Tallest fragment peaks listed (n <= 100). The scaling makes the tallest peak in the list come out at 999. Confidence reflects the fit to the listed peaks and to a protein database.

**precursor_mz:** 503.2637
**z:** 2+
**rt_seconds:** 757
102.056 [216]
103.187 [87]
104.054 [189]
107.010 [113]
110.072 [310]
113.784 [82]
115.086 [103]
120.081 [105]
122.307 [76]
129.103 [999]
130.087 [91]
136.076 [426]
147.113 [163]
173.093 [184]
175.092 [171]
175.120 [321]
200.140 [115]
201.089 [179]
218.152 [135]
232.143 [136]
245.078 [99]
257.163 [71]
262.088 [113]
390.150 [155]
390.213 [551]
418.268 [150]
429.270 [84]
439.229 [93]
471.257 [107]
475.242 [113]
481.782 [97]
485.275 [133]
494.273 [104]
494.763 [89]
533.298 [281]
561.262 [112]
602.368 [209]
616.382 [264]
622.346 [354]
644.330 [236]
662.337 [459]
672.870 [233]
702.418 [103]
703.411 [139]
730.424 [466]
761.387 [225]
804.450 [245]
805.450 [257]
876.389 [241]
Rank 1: AGM(+15.99)NILGTGR
Chance of being right: 99%
Close rivals: nothing close
Calculated mass: 1004.5073 Da | Precursor mass error: +5.5 ppm | Matched intensity: 22% | Backbone bonds with an ion: 6 of 9 | Source protein: HAD phosphatase, IIIA (DEACI_1528, A0A8S0Y345) | Protein's organism: Acididesulfobacillus acetoxydans | Observed mass: 1004.513 Da | Order taken from the database: A1-G2, G7-T8
Matched peaks: 390.213: y4 | 730.424: y7 | 175.120: y1 | 616.382: y6 | 104.054: immonium M | 390.150: b4 | 232.143: y2 | 439.229: y8^2

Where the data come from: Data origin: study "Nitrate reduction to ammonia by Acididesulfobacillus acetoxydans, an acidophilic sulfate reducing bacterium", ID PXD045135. Species of origin: Acididesulfobacillus acetoxydans. Sample details: strain: DSM 29876; material: cells; medium: anoxic basal medium with glycerol and yeast extract; time: mid-exponential phase; treatment: sulfate as electron acceptor (20 mM sulfate). Proteins were digested with trypsin. Instrument: Orbitrap Exploris 480 (fragmentation by HCD).